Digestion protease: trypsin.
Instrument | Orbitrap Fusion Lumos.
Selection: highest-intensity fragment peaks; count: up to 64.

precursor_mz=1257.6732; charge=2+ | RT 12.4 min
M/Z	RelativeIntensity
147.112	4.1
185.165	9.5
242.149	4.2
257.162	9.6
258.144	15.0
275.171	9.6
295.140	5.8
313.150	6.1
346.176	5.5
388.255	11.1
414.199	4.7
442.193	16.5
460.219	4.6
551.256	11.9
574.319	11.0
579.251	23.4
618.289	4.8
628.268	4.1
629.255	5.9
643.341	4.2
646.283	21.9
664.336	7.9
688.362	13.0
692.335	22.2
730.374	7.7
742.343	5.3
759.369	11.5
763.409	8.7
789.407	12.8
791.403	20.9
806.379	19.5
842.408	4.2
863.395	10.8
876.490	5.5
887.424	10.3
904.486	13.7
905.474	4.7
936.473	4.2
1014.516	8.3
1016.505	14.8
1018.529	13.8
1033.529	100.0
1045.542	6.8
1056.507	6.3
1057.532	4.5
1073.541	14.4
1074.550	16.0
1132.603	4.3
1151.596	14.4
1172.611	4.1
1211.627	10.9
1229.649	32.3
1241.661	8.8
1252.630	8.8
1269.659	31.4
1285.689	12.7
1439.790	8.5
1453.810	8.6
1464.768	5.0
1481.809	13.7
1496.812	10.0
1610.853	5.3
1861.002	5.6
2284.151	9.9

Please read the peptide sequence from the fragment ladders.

Precursor (2+) at m/z 1257.6732: neutral mass 2513.332 Da.

y series, C-terminal residue first, counted from water plus a proton (19.018):
y1 147.112: +128.094 = K
y2 275.171: +128.059 = Q
y3 388.255: +113.084 = L/I
y 574.319: +186.064 = a gap consistent with W, or A + D, or E + G
y 688.362: +114.043 = N
y 789.407: +101.045 = T
y 936.473: +147.066 = F
y 1033.529: +97.056 = P
y 1132.603: +99.074 = V
y 1229.649: +97.046 = P
y 1439.790: +210.141 = a gap consistent with L/I + P
y 1496.812: +57.022 = G
y 1610.853: +114.041 = N
y 1861.002: +250.149 = a gap consistent with H + L/I
Remaining mass between the last y ion and MH+: 653.34 = an unassigned stretch

b-ion series, N-terminus onward, starting at 1.007 (a proton):
b 791.403: +790.396 = an unassigned stretch
b 904.486: +113.083 = L/I
b 1018.529: +114.043 = N
b 1172.611: +154.082 = a gap consistent with G + P
b 1285.689: +113.078 = L/I
b 1481.809: +196.120 = a gap consistent with P + V

Given the precursor mass, the b ion at 791.403 and the y ion at 1861.002 break bonds that are 137.06 apart: H
Given the precursor mass, the b ion at 1172.611 and the y ion at 1439.790 break bonds that are 97.05 apart: P

From these steps alone: <653.34>HLNGPLPVPFTN<186.064>LQK. L stands for leucine or isoleucine, which have the same mass.

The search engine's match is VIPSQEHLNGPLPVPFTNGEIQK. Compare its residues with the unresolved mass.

The gap of 653.34 is VIPSQE, calculated 653.338.
The gap of 186.064 is GE, calculated 186.064.
Total: 2513.328 Da calculated, 2513.332 Da from the precursor.

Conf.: 0.99
Marked peaks: 147.112 y1, 185.165 a2, 242.149 internal-IQ, 257.162 y2-H2O, 258.144 y2-NH3, 275.171 y2, 295.140 internal-PSQ-H2O, 313.150 internal-PSQ, 346.176 internal-PFT, 388.255 y3, 414.199 internal-NGEI, 442.193 internal-PSQE, 460.219 internal-PFTN, 574.319 y5, 579.251 internal-PSQEH, 643.341 b12^2, 646.283 internal-PFTNGE, 688.362 y6, 692.335 internal-PSQEHL, 763.409 a7, 789.407 y7, 791.403 b7, 876.490 a8, 904.486 b8, 905.474 b17-NH3^2, 936.473 y8, 1016.505 y9-NH3, 1018.529 b9, 1033.529 y9, 1057.532 b10-H2O, 1132.603 y10, 1151.596 y21^2, 1172.611 b11, 1229.649 y11, 1285.689 b12, 1439.790 y13, 1453.810 a14, 1481.809 b14, 1496.812 y14, 1610.853 y15, 1861.002 y17, 2284.151 y21-H2O